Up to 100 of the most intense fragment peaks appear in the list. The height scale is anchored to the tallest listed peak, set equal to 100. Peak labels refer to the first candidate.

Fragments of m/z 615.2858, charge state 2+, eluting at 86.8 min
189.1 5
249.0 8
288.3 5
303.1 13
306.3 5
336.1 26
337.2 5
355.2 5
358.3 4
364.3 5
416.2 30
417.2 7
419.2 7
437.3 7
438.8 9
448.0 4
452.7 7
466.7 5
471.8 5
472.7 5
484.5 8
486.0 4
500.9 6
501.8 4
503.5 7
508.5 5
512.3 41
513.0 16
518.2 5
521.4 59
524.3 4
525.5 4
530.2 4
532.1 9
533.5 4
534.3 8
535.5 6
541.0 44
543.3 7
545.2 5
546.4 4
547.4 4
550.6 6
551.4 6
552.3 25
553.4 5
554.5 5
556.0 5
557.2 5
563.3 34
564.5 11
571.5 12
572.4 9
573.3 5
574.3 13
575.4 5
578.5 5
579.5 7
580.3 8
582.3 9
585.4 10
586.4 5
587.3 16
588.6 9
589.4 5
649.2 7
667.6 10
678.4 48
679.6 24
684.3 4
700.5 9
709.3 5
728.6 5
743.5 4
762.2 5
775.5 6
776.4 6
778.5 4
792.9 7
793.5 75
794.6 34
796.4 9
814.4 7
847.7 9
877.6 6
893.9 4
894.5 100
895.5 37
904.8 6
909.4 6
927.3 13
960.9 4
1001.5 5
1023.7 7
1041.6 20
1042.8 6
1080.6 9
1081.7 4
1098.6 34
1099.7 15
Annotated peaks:
303.1 → y2+
416.2 → y3+
563.3 → y4+
678.4 → y5+
793.5 → y6+
894.5 → y7+
1041.6 → y8+
521.4 → y8++
1098.6 → y9+
189.1 → b2+
336.1 → b3+
437.3 → b4+
552.3 → b5+
814.4 → b7+
927.3 → b8+
775.5 → y6-H2O+
438.8 → y7-H2O++
1080.6 → y9-H2O+
541.0 → y9-H2O++
419.2 → b4-H2O+
534.3 → b5-H2O+
649.2 → b6-H2O+
796.4 → b7-H2O+
909.4 → b8-H2O+
417.2 → y3+ isotope
553.4 → b5+ isotope
564.5 → y4+ isotope
679.6 → y5+ isotope
794.6 → y6+ isotope
895.5 → y7+ isotope
1081.7 → y9-H2O+ isotope
1099.7 → y9+ isotope
Candidate sequences:
1. MGFTDDFLQR [99%]
Mass error: +1.9 ppm
Share of listed intensity explained: 62%
Protein match: Glucose-6-phosphate isomerase (CFC21_077992, A0A9R1HWP3)
Position in protein: 98-107

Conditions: Species in the dataset: Triticum aestivum and [Pennisetum] glaucum subsp. monodii. Comparative physiological and proteomic study of drought stress responses in drought-tolerant and susceptible genotypes of pearl millet (843-22B, ICTP8203) and wheat (White Fife, TRI 5630). Roots, leaves and seeds were collected from well-watered control and drought-stressed plants with four biological replicates per condition to define stay-green and senescence proteome signatures. Sample conditions: extract: total protein, SDS-PAGE pre-fractionated, in-gel tryptic digest. Protease for the digest: trypsin. Run on LTQ Orbitrap Elite, fragmented with CID. Fragment m/z values are accurate only to about 0.5.